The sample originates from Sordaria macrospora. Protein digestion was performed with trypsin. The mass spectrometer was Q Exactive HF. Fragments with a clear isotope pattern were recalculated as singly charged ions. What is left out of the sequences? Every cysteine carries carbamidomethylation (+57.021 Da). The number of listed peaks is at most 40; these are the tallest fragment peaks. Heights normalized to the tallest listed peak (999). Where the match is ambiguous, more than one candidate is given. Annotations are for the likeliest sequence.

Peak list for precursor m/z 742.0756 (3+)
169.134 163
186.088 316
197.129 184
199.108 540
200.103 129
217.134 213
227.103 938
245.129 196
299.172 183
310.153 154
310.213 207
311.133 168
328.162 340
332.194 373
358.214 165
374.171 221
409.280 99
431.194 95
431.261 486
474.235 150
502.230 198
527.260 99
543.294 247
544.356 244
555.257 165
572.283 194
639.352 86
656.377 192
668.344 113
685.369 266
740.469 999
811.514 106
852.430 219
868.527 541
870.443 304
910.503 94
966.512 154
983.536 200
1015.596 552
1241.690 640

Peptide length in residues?
The peptide is 21 residues long.

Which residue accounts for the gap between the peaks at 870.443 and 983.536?
Subtraction gives 113.093, which matches the residue mass of leucine or isoleucine (L/I) (113.084).

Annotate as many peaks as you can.
- 332.194: y3 +GQK
- 431.261: y4 +V
- 740.469: y7 +PVI
- 868.527: y9 +GA
- 1015.596: y10 +F
- 1241.690: y12 +PE
- 200.103: b2 +QA
- 328.162: b3 +Q
- 572.283: b5 +PF
- 685.369: b6 +L
- 870.443: b8 +GQ
- 983.536: b9 +L
- 310.153: b3-H2O
- 311.133: b3-NH3
- 555.257: b5-NH3
- 668.344: b6-NH3
- 852.430: b8-H2O
- 966.512: b9-NH3
- 169.134: internal PV-CO
- 186.088: internal GQ
- 197.129: internal PV
- 199.108: internal PE-CO
- 217.134: internal PF-CO
- 227.103: internal PE
- 245.129: internal PF
- 299.172: internal LGQ
- 310.213: internal PVI
- 358.214: internal PFL
- 374.171: internal PEF
- 409.280: internal PVIV
- 431.194: internal PEFG
- 502.230: internal PEFGA
- 543.294: internal PFLGQ
- 656.377: internal PFLGQL

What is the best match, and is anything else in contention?
QAQPFLGQLPEFGAPVIVGQK
Assignment confidence: high, 99%

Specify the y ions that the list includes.
y3, y4, y7, y9, y10 and y12.

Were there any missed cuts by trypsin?
Missed cleavages: none.

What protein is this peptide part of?
Biotin carboxylase (SMACR_09567, A0A8S8ZG96), residues 769 to 789.

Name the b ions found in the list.
b2, b3, b5, b6, b8 and b9.